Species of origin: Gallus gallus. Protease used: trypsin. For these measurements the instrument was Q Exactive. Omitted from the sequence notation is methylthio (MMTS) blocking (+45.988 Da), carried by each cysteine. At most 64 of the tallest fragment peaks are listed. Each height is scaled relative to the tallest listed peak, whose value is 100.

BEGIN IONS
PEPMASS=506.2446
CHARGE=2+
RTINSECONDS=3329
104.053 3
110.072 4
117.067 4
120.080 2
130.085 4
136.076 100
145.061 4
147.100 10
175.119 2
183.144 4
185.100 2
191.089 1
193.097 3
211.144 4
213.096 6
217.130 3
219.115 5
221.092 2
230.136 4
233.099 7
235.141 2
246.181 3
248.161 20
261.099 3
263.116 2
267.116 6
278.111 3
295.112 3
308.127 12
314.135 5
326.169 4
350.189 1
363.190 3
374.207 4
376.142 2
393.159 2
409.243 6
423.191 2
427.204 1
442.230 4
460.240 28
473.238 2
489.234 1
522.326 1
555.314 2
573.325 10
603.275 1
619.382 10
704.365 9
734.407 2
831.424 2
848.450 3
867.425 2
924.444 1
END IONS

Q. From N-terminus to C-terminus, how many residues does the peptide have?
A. 9 residues.

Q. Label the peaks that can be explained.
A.
* 104.053 = immonium M
* 117.067 = a2
* 130.085 = y1-NH3
* 136.076 = immonium Y
* 145.061 = b2
* 193.097 = GY-CO internal
* 211.144 = LP internal
* 221.092 = GY internal
* 248.161 = y2
* 267.116 = YM-CO internal
* 295.112 = YM internal
* 308.127 = b3
* 314.135 = PDT internal
* 326.169 = LPD internal
* 363.190 = y3
* 442.230 = y4-H2O
* 460.240 = y4
* 555.314 = y5-H2O
* 573.325 = y5
* 704.365 = y6
* 867.425 = y7
* 924.444 = y8

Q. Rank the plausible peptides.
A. SGYMLPDTK (very strong, 99%)
Probably mixed in: YNDPIYVK/2 at m/z 506.26, with y2 246.181, y3 409.243, y4 522.326, b5 603.275, y5 619.382, y6 734.407, y7 848.450